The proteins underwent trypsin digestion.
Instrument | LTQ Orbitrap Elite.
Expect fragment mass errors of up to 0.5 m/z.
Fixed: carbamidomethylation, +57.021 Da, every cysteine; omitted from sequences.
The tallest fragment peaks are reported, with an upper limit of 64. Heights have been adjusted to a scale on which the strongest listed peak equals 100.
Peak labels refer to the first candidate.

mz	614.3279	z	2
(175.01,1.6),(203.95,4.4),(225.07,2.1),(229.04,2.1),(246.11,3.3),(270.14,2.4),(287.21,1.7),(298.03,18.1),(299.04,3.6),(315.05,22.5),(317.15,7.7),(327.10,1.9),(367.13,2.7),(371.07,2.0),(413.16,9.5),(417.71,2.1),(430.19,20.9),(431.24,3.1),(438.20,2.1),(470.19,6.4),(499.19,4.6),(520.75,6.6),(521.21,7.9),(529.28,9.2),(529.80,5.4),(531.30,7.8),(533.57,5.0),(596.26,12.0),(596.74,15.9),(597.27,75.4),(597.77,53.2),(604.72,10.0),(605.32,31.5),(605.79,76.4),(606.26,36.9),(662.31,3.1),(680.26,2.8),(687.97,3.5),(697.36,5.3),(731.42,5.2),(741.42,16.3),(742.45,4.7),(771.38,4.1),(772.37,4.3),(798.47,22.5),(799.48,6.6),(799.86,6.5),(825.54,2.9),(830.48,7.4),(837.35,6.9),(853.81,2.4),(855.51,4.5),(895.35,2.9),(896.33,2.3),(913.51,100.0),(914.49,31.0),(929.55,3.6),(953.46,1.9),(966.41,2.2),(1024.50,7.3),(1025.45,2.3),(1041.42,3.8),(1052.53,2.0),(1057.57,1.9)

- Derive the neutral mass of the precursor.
  Neutral mass = 2 × (m/z − 1.00728) = 1226.641 Da.

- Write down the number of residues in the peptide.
  11 amino acid residues.

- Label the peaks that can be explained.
  175.01 is y1+ | 246.11 is y2+ | 317.15 is y3+ | 531.30 is y5+ | 741.42 is y7+ | 798.47 is y8+ | 913.51 is y9+ | 315.05 is b2+ | 697.36 is b6+ | 229.04 is y2-NH3+ | 1024.50 is y10-NH3+ | 298.03 is b2-NH3+ | 413.16 is b3-NH3+ | 470.19 is b4-NH3+ | 680.26 is b6-NH3+ | 287.21 is a2+ | 430.19 is b3+ or y4+ | 605.79 is p-H2O++ | 606.26 is p-NH3++ | 742.45 is y7+ isotope | 799.48 is y8+ isotope | 914.49 is y9+ isotope | 1025.45 is y10-NH3+ isotope

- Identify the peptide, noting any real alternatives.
  WQDGPLTLAAR (prob. 99%)

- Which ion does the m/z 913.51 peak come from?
  m/z 913.51 represents y9+, namely the last 9 residues (DGPLTLAAR), charge 1+.

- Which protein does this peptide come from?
  AAA family ATPase (BAE27_01560, A0A1E7YQZ5), residues 88 to 98 (shared; other genes: 1).

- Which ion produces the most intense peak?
  m/z 913.51 represents y9+, namely the last 9 residues (DGPLTLAAR), charge 1+.

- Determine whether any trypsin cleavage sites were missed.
  Count: 0.